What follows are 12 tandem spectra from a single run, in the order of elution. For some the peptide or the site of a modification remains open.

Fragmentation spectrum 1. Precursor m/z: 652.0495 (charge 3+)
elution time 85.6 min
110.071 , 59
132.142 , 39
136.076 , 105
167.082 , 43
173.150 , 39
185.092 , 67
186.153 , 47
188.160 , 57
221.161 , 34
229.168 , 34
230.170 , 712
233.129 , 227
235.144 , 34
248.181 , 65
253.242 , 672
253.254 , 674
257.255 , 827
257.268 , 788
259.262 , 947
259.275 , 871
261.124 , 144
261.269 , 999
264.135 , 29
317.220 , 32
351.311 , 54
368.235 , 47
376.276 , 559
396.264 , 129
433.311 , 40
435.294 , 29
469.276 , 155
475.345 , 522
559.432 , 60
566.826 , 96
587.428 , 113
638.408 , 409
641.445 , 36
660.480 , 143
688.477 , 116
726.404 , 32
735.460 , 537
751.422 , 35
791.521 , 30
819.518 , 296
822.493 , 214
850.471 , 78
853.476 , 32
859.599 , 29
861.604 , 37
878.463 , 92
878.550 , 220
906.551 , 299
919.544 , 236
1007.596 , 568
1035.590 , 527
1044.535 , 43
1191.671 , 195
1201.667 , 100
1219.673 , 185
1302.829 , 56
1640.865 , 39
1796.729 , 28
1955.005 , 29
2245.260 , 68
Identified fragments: 376.276 = y1 +K(+229.16), 475.345 = y2 +V, 638.408 = y3 +Y, 735.460 = y4 +P, 368.235 = y4^2, 822.493 = y5 +S, 919.544 = y6 +P, 587.428 = b1 +(+229.16)-K(+229.16), 688.477 = b2 +T, 819.518 = b3 +M, 906.551 = b4 +S, 1035.590 = b5 +E, 566.826 = b6^2 +P, 1219.673 = b7 +S, 1201.667 = b7-H2O, 559.432 = a1, 660.480 = a2, 791.521 = a3, 878.550 = a4, 1007.596 = a5, 136.076 = Y immonium, 230.170 = whole tag
Putative IDs:
  (+229.16)-K(+229.16)TMSEPSPYVK(+229.16) (prob. 0.99)
Chemical formula: C80[13C]12H151N16[15N]3O24S
Residues the ladder does not order: none

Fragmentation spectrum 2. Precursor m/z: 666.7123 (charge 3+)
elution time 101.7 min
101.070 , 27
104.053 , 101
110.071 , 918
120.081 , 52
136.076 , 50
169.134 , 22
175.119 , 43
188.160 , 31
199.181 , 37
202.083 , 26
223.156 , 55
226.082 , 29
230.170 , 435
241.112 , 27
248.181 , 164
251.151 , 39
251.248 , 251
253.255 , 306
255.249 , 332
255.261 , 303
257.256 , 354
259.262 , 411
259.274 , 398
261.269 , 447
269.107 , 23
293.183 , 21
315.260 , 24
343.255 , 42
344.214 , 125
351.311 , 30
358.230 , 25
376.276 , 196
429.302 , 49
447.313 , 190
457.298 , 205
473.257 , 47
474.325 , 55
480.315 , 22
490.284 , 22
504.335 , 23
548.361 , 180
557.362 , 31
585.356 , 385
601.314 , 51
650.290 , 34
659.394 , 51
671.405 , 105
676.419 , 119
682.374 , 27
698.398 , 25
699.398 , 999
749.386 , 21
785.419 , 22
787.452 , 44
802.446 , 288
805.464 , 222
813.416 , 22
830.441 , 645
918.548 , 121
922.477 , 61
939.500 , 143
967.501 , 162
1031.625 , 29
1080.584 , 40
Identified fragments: 376.276 = y1 +K(+229.16), 447.313 = y2 +A, 548.361 = y3 +T, 676.419 = y4 +Q, 805.464 = y5 +E, 918.548 = y6 +I, 1031.625 = y7 +L, 344.214 = b1 +(+229.16)-N, 457.298 = b2 +L, 585.356 = b3 +Q, 699.398 = b4 +N, 830.441 = b5 +M, 967.501 = b6 +H, 1080.584 = b7 +L, 659.394 = y4-NH3, 787.452 = y5-H2O, 682.374 = b4-NH3, 813.416 = b5-NH3, 429.302 = a2, 557.362 = a3, 671.405 = a4, 802.446 = a5, 939.500 = a6, 223.156 = int HL-CO, 241.112 = int MH-CO, 251.151 = int HL, 269.107 = int MH, 101.070 = Q immonium, 104.053 = M immonium, 110.071 = H immonium, 230.170 = whole tag
Putative IDs:
  (+229.16)-NLQNMHLIEQTAK(+229.16) (prob. 0.99)
Chemical formula: C81[13C]8H150N22[15N]2O25S
From protein: Small ribosomal subunit protein uS2m (MGAL_10B036326, A0A8B6HTW9)
Position in protein: 160-172
Residues the ladder does not order: none

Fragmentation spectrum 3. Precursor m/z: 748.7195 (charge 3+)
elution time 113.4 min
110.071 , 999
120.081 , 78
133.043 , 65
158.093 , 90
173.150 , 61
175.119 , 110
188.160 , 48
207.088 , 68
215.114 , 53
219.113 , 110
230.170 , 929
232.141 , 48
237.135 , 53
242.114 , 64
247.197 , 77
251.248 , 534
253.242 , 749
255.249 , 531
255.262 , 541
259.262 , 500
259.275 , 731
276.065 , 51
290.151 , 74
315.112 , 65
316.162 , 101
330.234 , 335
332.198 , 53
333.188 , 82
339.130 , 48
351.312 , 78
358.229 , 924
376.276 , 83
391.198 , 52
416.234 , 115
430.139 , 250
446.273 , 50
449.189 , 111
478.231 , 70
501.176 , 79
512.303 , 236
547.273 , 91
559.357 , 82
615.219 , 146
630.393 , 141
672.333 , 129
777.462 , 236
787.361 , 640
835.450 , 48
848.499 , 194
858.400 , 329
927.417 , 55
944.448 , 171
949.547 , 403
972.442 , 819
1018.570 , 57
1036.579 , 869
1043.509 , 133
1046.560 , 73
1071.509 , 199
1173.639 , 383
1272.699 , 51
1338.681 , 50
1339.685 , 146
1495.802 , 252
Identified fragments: 175.119 = y1 +R, 232.141 = y2 +G, 333.188 = y3 +T, 446.273 = y4 +I, 559.357 = y5 +L, 630.393 = y6 +A, 777.462 = y7 +F, 848.499 = y8 +A, 949.547 = y9 +T, 1036.579 = y10 +S, 1173.639 = y11 +H, 1272.699 = y12 +V, 358.229 = b1 +(+229.16)-Q, 512.303 = b3 +PG, 672.333 = b4 +C(+57.02), 787.361 = b5 +D, 858.400 = b6 +A, 972.442 = b7 +N, 1071.509 = b8 +V, 158.093 = y1-NH3, 215.114 = y2-NH3, 316.162 = y3-NH3, 1018.570 = y10-H2O, 330.234 = a1, 944.448 = a7, 1043.509 = a8, 219.113 = int AF, 237.135 = int VH, 276.065 = int C(+57.02)D, 290.151 = int AFA, 315.112 = int PGC(+57.02), 332.198 = int FAL, 391.198 = int TAFA, 430.139 = int PGC(+57.02)D, 501.176 = int PGC(+57.02)DA, 615.219 = int PGC(+57.02)DAN, 110.071 = H immonium, 120.081 = F immonium, 133.043 = C(cam) immonium, 230.170 = whole tag
Putative IDs:
  (+229.16)-QPGC(+57.02)DANVHSTAFALITGR (prob. 0.99)
Chemical formula: C93[13C]4H155N28[15N]O30S
From protein: Lipase domain-containing protein (MGAL_10B014635, A0A8B6HBJ5)
Position in protein: 257-275
Residues the ladder does not order: P2-G3

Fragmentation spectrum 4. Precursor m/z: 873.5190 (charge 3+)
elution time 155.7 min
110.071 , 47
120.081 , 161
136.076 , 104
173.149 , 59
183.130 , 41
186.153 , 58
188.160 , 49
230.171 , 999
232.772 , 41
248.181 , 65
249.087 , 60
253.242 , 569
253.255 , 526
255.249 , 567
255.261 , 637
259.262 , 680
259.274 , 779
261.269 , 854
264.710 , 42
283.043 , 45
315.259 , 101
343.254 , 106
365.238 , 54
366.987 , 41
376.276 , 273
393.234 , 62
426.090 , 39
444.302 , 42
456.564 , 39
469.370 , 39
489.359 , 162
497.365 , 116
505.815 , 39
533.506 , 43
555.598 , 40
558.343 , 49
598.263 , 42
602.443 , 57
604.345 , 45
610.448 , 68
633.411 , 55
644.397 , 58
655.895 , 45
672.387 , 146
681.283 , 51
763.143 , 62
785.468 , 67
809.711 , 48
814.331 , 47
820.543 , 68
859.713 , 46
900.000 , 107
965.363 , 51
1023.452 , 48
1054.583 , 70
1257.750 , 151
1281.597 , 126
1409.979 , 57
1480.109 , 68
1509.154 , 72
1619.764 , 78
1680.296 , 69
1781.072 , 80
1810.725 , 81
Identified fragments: 376.276 = y1 +K(+229.16), 489.359 = y2 +I, 602.443 = y3 +L, 820.543 = y5 +AF, 343.254 = b1 +(+229.16)-L, 444.302 = b2 +T, 558.343 = b3 +N, 672.387 = b4 +N, 785.468 = b5 +L, 1257.750 = b7 +K(+229.16)D, 900.000 = b12^2, 315.259 = a1, 120.081 = F immonium, 230.171 = whole tag
Putative IDs:
  (+229.16)-LTNNLK(+229.16)DTPIDDAFLIK(+229.16) (prob. 0.99)
Chemical formula: C111[13C]12H203N24[15N]3O34
From protein: Cysteine synthase 1 (MGAL_10B017601, A0A8B6CM37)
Position in protein: 258-274
Residues the ladder does not order: K6-D7, T8-D12, A13-F14

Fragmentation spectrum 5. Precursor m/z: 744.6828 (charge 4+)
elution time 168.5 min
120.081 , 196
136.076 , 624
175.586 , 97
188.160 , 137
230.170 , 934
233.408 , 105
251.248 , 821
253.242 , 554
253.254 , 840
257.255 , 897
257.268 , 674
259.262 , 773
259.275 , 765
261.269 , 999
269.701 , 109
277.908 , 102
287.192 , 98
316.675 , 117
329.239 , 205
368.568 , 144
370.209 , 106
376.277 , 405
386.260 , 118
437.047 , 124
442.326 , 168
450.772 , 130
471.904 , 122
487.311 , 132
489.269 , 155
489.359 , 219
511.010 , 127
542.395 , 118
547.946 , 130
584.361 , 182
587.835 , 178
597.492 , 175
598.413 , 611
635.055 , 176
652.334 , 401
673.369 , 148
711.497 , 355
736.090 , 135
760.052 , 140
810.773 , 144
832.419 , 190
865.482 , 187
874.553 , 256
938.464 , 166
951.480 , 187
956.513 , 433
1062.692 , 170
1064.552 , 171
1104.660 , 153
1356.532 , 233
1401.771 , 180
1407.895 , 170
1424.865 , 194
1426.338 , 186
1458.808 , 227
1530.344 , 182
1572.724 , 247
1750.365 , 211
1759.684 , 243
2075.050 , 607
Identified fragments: 376.277 = y1 +K(+229.16), 489.359 = y2 +L, 329.239 = b1 +(+229.16)-V, 442.326 = b2 +L, 598.413 = b4 +VG, 711.497 = b5 +L, 874.553 = b6 +Y, 120.081 = F immonium, 136.076 = Y immonium, 230.170 = whole tag
Putative IDs:
  (+229.16)-VLVGLYEEPEK(+229.16)PNNALDFLK(+229.16) (prob. 0.90)
Chemical formula: C130[13C]12H226N27[15N]3O38
From protein: c-Myc-binding protein (MGAL_10B092677, A0A8B6GPL4)
Position in protein: 28-47
Residues the ladder does not order: V3-G4, E7-F18

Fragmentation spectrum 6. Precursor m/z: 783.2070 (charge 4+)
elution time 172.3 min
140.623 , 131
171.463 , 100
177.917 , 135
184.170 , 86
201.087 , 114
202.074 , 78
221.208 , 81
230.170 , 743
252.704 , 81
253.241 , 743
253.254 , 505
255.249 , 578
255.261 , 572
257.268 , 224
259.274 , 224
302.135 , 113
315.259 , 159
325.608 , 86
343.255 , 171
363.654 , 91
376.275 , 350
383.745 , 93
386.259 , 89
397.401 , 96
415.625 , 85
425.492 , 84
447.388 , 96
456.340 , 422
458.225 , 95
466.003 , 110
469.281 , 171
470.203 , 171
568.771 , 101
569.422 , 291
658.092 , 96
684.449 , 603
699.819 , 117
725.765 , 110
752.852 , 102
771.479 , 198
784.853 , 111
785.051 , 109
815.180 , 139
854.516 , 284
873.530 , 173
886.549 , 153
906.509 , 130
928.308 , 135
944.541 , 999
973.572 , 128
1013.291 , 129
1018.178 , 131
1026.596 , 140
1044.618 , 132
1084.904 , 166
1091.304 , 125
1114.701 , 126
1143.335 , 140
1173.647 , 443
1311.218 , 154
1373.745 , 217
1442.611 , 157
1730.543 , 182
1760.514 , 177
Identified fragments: 376.275 = y1 +K(+229.16), 944.541 = y6, 343.255 = b1 +(+229.16)-I, 456.340 = b2 +L, 569.422 = b3 +L, 684.449 = b4 +D, 771.479 = b5 +S, 973.572 = b7 +TT, 1044.618 = b8 +A, 1173.647 = b9 +E, 854.516 = b6-H2O, 1026.596 = b8-H2O, 315.259 = a1, 302.135 = int TAE, 458.225 = int TLEN, 470.203 = int PGEW, 230.170 = whole tag
Putative IDs:
  (+229.16)-ILLDSTTAEVTLENVK(+229.16)PGEWVK(+229.16) (prob. 0.90)
Chemical formula: C134[13C]12H240N29[15N]3O42
From protein: Aminopeptidase (MGAL_10B019629, A0A8B6D196)
Position in protein: 586-607
Residues the ladder does not order: V10-K16, P17-V21

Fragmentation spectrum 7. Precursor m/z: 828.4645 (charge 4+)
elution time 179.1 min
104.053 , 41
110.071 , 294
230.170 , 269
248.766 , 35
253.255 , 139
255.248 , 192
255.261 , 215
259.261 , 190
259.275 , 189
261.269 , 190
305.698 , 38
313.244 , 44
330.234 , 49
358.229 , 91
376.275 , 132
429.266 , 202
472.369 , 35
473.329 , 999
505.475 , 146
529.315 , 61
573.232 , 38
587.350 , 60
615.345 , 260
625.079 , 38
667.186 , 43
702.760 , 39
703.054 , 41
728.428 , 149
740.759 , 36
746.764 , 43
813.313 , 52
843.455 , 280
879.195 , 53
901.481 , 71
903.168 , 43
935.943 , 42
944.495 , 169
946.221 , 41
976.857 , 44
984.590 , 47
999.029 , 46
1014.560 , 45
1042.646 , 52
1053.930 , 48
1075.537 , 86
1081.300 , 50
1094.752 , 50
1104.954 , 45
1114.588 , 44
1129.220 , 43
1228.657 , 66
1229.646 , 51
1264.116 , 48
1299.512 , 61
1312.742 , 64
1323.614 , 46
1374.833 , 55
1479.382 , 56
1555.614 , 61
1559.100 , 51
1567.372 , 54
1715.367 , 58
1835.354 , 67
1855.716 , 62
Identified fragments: 376.275 = y1 +K(+229.16), 473.329 = y2 +P, 305.698 = y3^2 +H, 358.229 = b1 +(+229.16)-Q, 429.266 = b2 +A, 615.345 = b3 +W, 728.428 = b4 +L, 843.455 = b5 +D, 944.495 = b6 +T, 1075.537 = b7 +M, 1228.657 = b18-NH3^2, 330.234 = a1, 587.350 = a3, 104.053 = M immonium, 110.071 = H immonium, 230.170 = whole tag
Putative IDs:
  (+229.16)-QAWLDTMATLEDEK(+229.16)LGIVDLHPK(+229.16) (prob. 0.90)
Chemical formula: C141[13C]12H247N32[15N]3O43S
From protein: Large ribosomal subunit protein uL4m (MGAL_10B058486, A0A8B6FPT9)
Position in protein: 170-192
Residues the ladder does not order: A8-L20

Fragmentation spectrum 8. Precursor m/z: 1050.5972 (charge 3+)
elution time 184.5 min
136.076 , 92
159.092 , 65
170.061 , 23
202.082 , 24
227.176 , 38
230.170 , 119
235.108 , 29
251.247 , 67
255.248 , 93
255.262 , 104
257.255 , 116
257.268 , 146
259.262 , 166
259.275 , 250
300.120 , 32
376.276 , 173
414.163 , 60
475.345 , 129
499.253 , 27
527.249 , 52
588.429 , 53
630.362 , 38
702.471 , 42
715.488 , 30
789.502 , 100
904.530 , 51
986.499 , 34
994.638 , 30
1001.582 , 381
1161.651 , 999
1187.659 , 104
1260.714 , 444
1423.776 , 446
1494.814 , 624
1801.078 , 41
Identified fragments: 376.276 = y1 +K(+229.16), 475.345 = y2 +V, 588.429 = y3 +L, 702.471 = y4 +N, 789.502 = y5 +S, 904.530 = y6 +D, 1001.582 = y7 +P, 1187.659 = y8 +W, 715.488 = b3 +(+229.16)-K(+229.16)GA, 1161.651 = b7, 1260.714 = b8 +V, 1423.776 = b9 +Y, 1494.814 = b10 +A, 202.082 = int SN, 227.176 = int IL, 235.108 = int YA, 300.120 = int PDS, 414.163 = int PDSN, 527.249 = int PDSNL, 136.076 = Y immonium, 159.092 = W immonium, 230.170 = whole tag
Putative IDs:
  (+229.16)-K(+229.16)GATETDVYAILLEWPDSNLVK(+229.16) (prob. 0.99)
Chemical formula: C136[13C]12H236N29[15N]3O42
Residues the ladder does not order: K1-A3, T4-D7, I11-E14

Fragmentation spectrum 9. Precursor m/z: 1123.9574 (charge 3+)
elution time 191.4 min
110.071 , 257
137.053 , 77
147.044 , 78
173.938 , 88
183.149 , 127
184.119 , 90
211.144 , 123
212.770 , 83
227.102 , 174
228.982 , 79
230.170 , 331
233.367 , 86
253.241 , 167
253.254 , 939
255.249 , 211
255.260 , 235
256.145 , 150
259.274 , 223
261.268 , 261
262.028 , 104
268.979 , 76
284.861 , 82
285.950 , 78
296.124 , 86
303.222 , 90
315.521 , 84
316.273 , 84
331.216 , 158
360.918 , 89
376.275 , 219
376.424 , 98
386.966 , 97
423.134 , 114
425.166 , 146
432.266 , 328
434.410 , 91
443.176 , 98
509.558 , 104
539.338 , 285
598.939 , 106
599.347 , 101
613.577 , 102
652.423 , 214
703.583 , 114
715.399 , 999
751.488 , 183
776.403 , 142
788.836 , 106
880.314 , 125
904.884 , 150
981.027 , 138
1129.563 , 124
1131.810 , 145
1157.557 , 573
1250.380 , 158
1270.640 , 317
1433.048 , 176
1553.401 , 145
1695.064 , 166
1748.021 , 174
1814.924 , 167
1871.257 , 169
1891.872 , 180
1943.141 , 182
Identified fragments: 376.275 = y1 +K(+229.16), 539.338 = y2 +Y, 652.423 = y3 +L, 751.488 = y4 +V, 331.216 = b1 +(+229.16)-T, 432.266 = b2 +T, 715.399 = b4 +PW, 1157.557 = b8, 1270.640 = b9 +I, 303.222 = a1, 1129.563 = a8, 443.176 = int PESE, 110.071 = H immonium, 230.170 = whole tag
Putative IDs:
  (+229.16)-TTPWPESEIIAPIVQNDHTFLVLYK(+229.16) (prob. 0.90)
Chemical formula: C153[13C]8H247N33[15N]2O43
Residues the ladder does not order: P3-W4, P5-E8, I10-L21

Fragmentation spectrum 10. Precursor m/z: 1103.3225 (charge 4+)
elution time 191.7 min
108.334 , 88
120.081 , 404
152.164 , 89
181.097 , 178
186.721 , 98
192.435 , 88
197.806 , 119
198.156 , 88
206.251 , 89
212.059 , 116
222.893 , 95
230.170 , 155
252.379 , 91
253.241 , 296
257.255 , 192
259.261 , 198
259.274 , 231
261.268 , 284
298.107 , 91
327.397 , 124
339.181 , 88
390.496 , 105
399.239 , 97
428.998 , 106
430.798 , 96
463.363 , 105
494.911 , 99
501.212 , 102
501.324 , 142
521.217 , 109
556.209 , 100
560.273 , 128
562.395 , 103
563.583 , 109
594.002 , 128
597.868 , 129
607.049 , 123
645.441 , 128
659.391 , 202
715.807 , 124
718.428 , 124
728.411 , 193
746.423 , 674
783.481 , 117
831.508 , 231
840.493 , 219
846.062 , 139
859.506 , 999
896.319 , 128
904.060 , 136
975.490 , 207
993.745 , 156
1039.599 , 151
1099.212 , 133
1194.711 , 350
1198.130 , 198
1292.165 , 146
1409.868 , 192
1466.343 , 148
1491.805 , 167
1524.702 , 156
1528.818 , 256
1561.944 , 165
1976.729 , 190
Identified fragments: 783.481 = y4, 840.493 = y5 +G, 1194.711 = y8 +QLI, 597.868 = y8^2, 501.324 = b3 +(+229.16)-GLT, 659.391 = b5 +TG, 746.423 = b6 +S, 859.506 = b7 +L, 728.411 = b6-H2O, 1039.599 = b9-H2O, 1528.818 = b14-H2O, 718.428 = a6, 831.508 = a7, 560.273 = int PTFVD, 120.081 = F immonium, 230.170 = whole tag
Putative IDs:
  (+229.16)-GLTTGSLPTFVDAGSNFASSEITEDNFIDQLIGHNK(+229.16)R (prob. 0.60)
  other (prob. 0.40)

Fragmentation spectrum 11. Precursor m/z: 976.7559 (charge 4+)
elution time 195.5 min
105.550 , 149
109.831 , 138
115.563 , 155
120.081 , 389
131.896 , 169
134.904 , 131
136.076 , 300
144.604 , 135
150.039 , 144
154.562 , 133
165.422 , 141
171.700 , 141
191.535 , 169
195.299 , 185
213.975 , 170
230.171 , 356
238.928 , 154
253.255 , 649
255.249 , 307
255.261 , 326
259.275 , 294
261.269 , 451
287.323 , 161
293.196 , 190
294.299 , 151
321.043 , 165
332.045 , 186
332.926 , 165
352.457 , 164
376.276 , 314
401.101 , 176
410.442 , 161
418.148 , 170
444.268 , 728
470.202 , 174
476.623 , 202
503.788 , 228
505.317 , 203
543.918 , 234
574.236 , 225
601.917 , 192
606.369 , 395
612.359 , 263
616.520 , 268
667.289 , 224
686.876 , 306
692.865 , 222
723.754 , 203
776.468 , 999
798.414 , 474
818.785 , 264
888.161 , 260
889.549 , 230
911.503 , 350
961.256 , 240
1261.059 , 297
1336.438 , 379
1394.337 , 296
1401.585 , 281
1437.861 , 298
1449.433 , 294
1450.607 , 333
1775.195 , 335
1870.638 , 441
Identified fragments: 376.276 = y1 +K(+229.16), 505.317 = y2 +E, 606.369 = y3 +T, 776.468 = y5 +GI, 889.549 = y6 +I, 444.268 = b2 +(+229.16)-VD, 612.359 = b4 +PA, 798.414 = b6 +EG, 911.503 = b7 +L, 120.081 = F immonium, 136.076 = Y immonium, 230.171 = whole tag
Putative IDs:
  (+229.16)-VDPAEGLYFFDNC(+57.02)YRPVPLEQQFIGITEK(+229.16) (prob. 0.90)
Chemical formula: C175[13C]8H273N39[15N]2O51S
From protein: U5 small nuclear ribonucleoprotein 200 kDa helicase (MGAL_10B073814, A0A8B6CVL6)
Position in protein: 668-696
Residues the ladder does not order: V1-D2, P3-A4, E5-G6, Y8-F23, G25-I26

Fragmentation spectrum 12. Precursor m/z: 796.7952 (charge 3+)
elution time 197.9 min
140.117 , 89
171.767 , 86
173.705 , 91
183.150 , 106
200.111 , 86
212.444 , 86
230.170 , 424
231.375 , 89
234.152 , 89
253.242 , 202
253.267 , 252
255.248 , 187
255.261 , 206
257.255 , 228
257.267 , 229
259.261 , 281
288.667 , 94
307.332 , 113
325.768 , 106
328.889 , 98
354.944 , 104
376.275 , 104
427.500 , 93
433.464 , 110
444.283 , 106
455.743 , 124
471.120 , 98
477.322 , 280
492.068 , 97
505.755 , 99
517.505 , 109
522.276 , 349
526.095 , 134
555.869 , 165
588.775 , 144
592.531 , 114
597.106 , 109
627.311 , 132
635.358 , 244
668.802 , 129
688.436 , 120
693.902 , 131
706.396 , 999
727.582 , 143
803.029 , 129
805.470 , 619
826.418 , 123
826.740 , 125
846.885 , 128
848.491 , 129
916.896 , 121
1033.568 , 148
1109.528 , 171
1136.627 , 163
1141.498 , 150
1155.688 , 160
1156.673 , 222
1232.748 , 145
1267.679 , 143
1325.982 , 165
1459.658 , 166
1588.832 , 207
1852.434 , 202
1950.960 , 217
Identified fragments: 376.275 = y1 +K(+229.16), 477.322 = y2 +T, 848.491 = y5 +EEI, 1155.688 = y8 +PPL, 522.276 = b2 +(+229.16)-EY, 635.358 = b3 +I, 706.396 = b4 +A, 805.470 = b5 +V, 1033.568 = b7 +LD, 230.170 = whole tag
Putative IDs:
  (+229.16)-EYIAVLDSLPPLEEITK(+229.16) (prob. 0.99)
Chemical formula: C105[13C]8H184N20[15N]2O33
From protein: Tyr recombinase domain-containing protein (MGAL_10B093251, A0A8B6HSQ9)
Position in protein: 174-190
Residues the ladder does not order: E1-Y2, L6-D7, S8-L9, P10-L12, E13-I15

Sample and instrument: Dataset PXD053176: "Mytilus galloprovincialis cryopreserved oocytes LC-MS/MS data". Biological source: Mytilus galloprovincialis. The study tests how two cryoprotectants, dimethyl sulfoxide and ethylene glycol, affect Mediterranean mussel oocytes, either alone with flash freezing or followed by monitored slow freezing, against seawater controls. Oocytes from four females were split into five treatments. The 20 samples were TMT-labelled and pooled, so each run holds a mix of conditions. Sample details: material: oocytes; multiplexed conditions: seawater control, DMSO 1.5 M, ethylene glycol 1.5 M, each cryoprotectant with flash freezing or monitored slow freezing; fraction: 6. The protease here was trypsin. Note that the instrument was LTQ Orbitrap Elite.